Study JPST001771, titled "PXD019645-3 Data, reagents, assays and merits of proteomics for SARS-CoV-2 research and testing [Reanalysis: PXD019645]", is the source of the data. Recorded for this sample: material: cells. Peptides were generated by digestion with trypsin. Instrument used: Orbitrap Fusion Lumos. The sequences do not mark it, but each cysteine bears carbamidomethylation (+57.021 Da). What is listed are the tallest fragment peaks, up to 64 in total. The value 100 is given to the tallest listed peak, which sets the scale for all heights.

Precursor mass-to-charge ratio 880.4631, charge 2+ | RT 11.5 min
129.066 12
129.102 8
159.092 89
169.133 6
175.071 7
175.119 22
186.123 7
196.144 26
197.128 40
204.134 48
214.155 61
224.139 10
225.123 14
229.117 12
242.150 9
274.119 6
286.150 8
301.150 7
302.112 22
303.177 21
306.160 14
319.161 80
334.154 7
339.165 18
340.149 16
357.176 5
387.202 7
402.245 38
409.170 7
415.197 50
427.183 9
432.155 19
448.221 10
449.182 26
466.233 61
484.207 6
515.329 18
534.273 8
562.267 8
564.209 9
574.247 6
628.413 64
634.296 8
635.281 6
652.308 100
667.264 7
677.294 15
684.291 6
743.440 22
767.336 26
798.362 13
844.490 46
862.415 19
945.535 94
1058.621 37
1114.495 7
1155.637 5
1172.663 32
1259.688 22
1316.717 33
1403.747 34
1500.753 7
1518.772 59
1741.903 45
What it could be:
#1 QIDSGSNLTTDLIVQR (99%)
Modifications: none
Calculated mass: 1758.9112 Da
Mass error: +0.3 ppm
Bond coverage: 14 of 15
Stretches of unproven order: Q1-I2
Annotation:
y8	945.54
y5	628.41
a2	214.16
y14	1518.77
y7	844.49
y3	402.25
y9	1058.62
y13	1403.75
y12	1316.72
y10	1172.66
y1	175.12
y11	1259.69
y6	743.44
y2	303.18
y4	515.33
b3-18	339.17
b3-17	340.15
b2-17	225.12
b8-17	798.36
int ID	229.12
b2-18	224.14
b2	242.15
b4-17	427.18
y2-17	286.15
y14-18	1500.75
b11-18	1114.50
b7-18	684.29
b5-17	484.21
b3	357.18
y10-17	1155.64